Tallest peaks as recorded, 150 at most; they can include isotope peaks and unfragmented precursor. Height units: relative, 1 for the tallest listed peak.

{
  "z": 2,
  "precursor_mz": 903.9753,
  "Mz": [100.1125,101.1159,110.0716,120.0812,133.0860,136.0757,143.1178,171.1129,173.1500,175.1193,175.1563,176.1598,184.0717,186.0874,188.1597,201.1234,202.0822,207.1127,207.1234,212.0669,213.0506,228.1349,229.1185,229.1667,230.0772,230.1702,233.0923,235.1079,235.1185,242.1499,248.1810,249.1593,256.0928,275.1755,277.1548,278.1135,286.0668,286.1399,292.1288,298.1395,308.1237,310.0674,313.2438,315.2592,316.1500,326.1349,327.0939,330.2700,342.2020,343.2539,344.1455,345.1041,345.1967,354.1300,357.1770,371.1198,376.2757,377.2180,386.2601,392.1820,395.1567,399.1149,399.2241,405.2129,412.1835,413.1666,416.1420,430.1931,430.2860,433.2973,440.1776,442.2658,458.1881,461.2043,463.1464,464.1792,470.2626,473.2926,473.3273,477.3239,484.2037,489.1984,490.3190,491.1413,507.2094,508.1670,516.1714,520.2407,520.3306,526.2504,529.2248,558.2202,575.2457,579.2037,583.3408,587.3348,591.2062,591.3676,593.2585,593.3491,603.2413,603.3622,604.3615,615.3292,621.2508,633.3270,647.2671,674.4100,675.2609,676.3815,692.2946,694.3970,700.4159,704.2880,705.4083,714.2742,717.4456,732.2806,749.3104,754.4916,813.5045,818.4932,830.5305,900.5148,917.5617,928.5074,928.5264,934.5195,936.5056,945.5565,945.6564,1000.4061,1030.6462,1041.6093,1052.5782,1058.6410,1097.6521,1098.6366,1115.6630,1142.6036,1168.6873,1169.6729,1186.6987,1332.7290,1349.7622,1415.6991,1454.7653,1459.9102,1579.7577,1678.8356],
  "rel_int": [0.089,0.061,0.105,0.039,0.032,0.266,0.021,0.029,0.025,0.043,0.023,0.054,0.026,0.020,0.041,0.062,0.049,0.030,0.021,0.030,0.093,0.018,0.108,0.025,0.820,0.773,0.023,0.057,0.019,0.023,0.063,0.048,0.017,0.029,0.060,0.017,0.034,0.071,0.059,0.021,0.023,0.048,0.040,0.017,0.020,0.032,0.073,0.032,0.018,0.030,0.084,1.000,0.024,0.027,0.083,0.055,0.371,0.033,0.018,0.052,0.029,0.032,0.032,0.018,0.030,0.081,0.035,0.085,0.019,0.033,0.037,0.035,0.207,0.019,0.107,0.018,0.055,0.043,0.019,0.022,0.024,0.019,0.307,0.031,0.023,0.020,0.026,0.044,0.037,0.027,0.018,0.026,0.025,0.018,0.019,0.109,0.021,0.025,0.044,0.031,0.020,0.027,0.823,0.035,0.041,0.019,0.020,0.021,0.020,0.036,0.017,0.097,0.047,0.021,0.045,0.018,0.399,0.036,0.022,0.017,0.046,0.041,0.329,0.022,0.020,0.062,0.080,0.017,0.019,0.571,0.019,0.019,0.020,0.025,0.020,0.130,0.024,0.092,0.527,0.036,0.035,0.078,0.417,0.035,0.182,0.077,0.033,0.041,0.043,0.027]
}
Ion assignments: 345.1041 b_3 | 604.3615 y_3 | 230.0772 b_2 | 230.1702 tag ion | 945.5565 y_6 | 1115.6630 y_8 | 1186.6987 y_9 | 717.4456 y_4 | 376.2757 y_1 | 830.5305 y_5 | 490.3190 y_2 | 136.0757 imm. Y | 458.1881 b_4 | 1349.7622 y_10 | 1058.6410 y_7 | 587.3348 y_3-NH3 | 229.1185 int(DL) | 213.0506 b_2-NH3 | 1098.6366 y_8-NH3 | 430.1931 a_4 | 344.1455 int(DDL) | 357.1770 int(AGID) | 928.5264 y_6-NH3 | 1169.6729 y_9-NH3 | 327.0939 b_3-H2O | 286.1399 int(GID) | 201.1234 int(DL-CO) | 277.1548 int(LY) | 292.1288 int(YAG) | 235.1079 int(YA) | 392.1820 int(DLY) | 202.0822 a_2 | 249.1593 int(LY-CO) | 700.4159 y_4-NH3 | 813.5045 y_5-NH3 | 593.2585 a_5 | 473.2926 y_2-NH3 | 621.2508 b_5 | 440.1776 b_4-H2O | 732.2806 b_7-NH3 | 1168.6873 y_9-H2O | 1332.7290 y_10-NH3 | 399.2241 int(GIDL) | 212.0669 b_2-H2O | 207.1127 int(YA-CO) | 171.1129 int(GI) | 1041.6093 y_7-NH3 | 1097.6521 y_8-H2O | 242.1499 int(AGI) | 507.2094 int(DDLY) | 749.3104 b_7 | 143.1178 int(GI-CO) | 675.2609 b_6-NH3 | 603.2413 b_5-H2O | 228.1349 int(IN) | 342.2020 int(IDL) | 405.2129 int(LYAG) | 692.2946 b_6
Sequence: NDDLYAGIDLINNK[TMT6plex]
Confidence: 99%
PTMs: a TMT 6/10/11-plex tag on K14
Monoisotopic mass: 1805.9362 Da
Error: -0.1 ppm
Explained intensity: 75%
Bonds covered: 12 of 13
From protein: Ribosome hibernation promotion factor (hpf, Q99VM3)
Location: 71-84
Organism: Staphylococcus aureus
Neutral mass: 1805.936 Da
Stretches of unproven order: N1-D2

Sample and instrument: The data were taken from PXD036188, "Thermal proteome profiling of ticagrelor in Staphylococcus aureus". Origin (species): Staphylococcus aureus. Experimental condition: tmt mix: ticagrelor doses and temperatures (2D thermal proteome profiling). Protease for the digest: trypsin. The mass spectrometer was Q Exactive.